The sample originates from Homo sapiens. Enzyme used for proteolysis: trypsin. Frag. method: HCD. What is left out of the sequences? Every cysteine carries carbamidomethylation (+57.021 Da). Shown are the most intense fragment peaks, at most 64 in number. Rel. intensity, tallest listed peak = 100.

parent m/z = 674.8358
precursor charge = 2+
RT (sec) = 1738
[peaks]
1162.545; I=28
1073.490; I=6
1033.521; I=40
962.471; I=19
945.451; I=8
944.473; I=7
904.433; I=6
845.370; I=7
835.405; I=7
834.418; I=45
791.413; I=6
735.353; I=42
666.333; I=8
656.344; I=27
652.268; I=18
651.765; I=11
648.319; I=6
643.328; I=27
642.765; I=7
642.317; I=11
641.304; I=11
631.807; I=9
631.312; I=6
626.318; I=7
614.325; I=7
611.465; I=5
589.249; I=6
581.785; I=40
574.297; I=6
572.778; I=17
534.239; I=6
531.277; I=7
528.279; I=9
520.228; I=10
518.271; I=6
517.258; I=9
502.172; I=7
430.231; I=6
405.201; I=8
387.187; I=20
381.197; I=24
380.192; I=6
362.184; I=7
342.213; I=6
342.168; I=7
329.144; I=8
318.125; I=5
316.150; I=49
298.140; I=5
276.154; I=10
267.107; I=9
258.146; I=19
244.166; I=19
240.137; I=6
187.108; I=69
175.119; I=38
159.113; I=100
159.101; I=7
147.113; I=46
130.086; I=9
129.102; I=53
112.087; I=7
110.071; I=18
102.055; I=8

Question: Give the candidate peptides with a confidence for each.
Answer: SVEAQVSKDEEK
Match confidence: very high

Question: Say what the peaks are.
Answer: 159.113: a2, 187.108: b2, 129.102: y1-H2O, 316.150: b3, 147.113: y1, 834.418: y7, 735.353: y6, 1033.521: y9, 581.785: y10++, 1162.545: y10, 387.187: b4, 258.146: y2-H2O, 962.471: y8, 572.778: y10-H2O++, 520.228: y4, 276.154: y2, 130.086: y1-NH3, 517.258: y9++, 405.201: y3, 945.451: y8-NH3, 102.055: immonium E, 329.144: internal EAQ, 666.333: prec-NH3++, 944.473: b9, 614.325: b6, 1073.490: b10, 648.319: y5, 631.312: y11++, 430.231: internal VSKD, 298.140: b3-H2O

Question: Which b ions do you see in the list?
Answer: b2, b3, b4, b6, b9 and b10.

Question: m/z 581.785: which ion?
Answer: At m/z 581.785: y10++, corresponding to the last 10 residues (EAQVSKDEEK), charge 2+.